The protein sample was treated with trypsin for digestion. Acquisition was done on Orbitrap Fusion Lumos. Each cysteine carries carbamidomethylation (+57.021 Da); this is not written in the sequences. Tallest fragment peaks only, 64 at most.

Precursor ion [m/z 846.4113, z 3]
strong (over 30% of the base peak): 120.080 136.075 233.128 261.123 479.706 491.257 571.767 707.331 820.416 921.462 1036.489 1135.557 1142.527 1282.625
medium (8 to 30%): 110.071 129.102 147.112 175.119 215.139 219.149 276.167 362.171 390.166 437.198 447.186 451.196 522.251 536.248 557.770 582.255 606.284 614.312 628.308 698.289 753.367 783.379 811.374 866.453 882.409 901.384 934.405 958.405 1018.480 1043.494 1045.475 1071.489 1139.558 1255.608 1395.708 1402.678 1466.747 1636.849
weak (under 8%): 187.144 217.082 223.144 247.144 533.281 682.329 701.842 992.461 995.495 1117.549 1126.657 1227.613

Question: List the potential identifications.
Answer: PYEGYGPHGIAIFVDTLTDNTTR
How sure: 99%
Runners-up: -

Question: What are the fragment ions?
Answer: [(175.119, "y1"), (276.167, "y2"), (491.257, "y4"), (606.284, "y5"), (707.331, "y6"), (820.416, "y7"), (921.462, "y8"), (1036.489, "y9"), (1135.557, "y10"), (1282.625, "y11"), (1395.708, "y12"), (1466.747, "y13"), (1636.849, "y15"), (261.123, "b2"), (390.166, "b3"), (447.186, "b4"), (901.384, "b8"), (451.196, "b8^2"), (958.405, "b9"), (479.706, "b9^2"), (1071.489, "b10"), (536.248, "b10^2"), (1142.527, "b11"), (571.767, "b11^2"), (1255.608, "b12"), (628.308, "b12^2"), (1402.678, "b13"), (701.842, "b13^2"), (1018.480, "y9-H2O"), (1117.549, "y10-H2O"), (233.128, "a2"), (362.171, "a3"), (1043.494, "a10"), (1227.613, "a12"), (187.144, "int TL-CO"), (215.139, "int TL"), (217.082, "int DT"), (219.149, "int FV-CO"), (247.144, "int FV"), (110.071, "Imm-H"), (120.080, "Imm-F"), (136.075, "Imm-Y")]

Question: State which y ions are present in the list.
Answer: y1, y2, y4, y5, y6, y7, y8, y9, y10, y11, y12, y13 and y15.